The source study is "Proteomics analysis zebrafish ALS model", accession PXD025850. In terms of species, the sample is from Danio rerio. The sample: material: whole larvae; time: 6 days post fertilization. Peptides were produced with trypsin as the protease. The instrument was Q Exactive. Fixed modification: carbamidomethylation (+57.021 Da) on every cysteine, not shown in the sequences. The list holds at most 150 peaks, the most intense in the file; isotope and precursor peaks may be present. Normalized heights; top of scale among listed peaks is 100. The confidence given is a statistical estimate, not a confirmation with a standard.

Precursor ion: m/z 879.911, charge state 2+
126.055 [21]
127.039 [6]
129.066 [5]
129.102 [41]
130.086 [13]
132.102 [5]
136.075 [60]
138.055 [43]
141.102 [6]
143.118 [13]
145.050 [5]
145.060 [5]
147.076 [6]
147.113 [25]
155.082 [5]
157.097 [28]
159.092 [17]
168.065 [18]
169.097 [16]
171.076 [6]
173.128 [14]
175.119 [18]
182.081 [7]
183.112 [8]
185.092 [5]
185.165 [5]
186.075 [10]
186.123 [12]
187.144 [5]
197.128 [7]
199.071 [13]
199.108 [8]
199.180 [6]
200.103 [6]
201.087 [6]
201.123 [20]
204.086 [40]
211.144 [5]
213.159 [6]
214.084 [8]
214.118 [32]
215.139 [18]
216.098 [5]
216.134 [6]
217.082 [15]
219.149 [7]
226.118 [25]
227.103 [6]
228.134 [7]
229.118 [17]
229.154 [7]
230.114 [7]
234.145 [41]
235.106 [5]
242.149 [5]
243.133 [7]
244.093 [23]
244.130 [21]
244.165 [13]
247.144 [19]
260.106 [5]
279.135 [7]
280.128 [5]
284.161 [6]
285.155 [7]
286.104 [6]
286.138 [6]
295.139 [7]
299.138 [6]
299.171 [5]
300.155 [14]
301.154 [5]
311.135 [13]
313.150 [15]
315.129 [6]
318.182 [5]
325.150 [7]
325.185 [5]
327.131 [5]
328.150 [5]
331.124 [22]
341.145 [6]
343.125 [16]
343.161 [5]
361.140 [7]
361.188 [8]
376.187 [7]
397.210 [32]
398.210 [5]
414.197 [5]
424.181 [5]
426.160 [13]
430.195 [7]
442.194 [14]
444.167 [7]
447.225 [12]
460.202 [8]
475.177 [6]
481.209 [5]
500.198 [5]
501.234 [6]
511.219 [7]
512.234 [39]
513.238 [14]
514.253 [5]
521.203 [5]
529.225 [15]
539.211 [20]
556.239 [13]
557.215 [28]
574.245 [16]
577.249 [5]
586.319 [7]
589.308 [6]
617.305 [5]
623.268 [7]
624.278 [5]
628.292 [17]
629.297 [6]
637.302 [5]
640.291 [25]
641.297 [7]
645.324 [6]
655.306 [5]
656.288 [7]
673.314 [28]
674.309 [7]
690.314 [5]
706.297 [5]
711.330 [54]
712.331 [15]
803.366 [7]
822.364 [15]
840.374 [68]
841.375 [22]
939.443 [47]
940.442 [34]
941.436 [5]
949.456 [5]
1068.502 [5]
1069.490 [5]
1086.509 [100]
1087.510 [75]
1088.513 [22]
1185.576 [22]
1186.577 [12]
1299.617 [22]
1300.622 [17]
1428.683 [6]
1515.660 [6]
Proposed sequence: VGSSENVFVEAQDYSK [almost certain, 99%]
Matched intensity: 64%
Bond coverage: 13 of 15
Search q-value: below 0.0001
Source protein: Complement C3a.1 precursor (c3a.1, A0A8M1P7C1)
Stretches of unproven order: V1-G2, S4-E5
Matched peaks: y1 147.113, y2 234.145, y3 397.210, y4 512.234, y5 640.291, y6 711.330, y7 840.374, y8 939.443, y9 1086.509, y10 1185.576, y11 1299.617, b2 157.097, b3 244.130, b5 460.202, b6 574.245, b7 673.314, y1-NH3 130.086, y5-NH3 623.268, y7-H2O 822.364, y9-H2O 1068.502, y9-NH3 1069.490, b3-H2O 226.118, b4-H2O 313.150, b5-H2O 442.194, b6-H2O 556.239, b6-NH3 557.215, b7-H2O 655.306, b7-NH3 656.288, a2 129.102, a3 216.134, GS internal 145.060, NV-CO internal 186.123, SE-H2O internal 199.071, AQ internal 200.103, EA internal 201.087, VE-CO internal 201.123, NV internal 214.118, EN-CO internal 216.098, SE internal 217.082, VF-CO internal 219.149, VE internal 229.118, EN internal 244.093, VF internal 247.144, VEA internal 300.155, AQD internal 315.129, ENV-H2O internal 325.150, SEN internal 331.124, ENV internal 343.161, NVF internal 361.188, FVE internal 376.187, SENV internal 430.195, FVEA internal 447.225, imm. Y 136.075, y3 isotope 398.210, y4 isotope 513.238, y5 isotope 641.297, y6 isotope 712.331, y7 isotope 841.375, y8 isotope 940.442, y9 isotope 1087.510, y9 2nd isotope 1088.513, y10 isotope 1186.577, y11 isotope 1300.622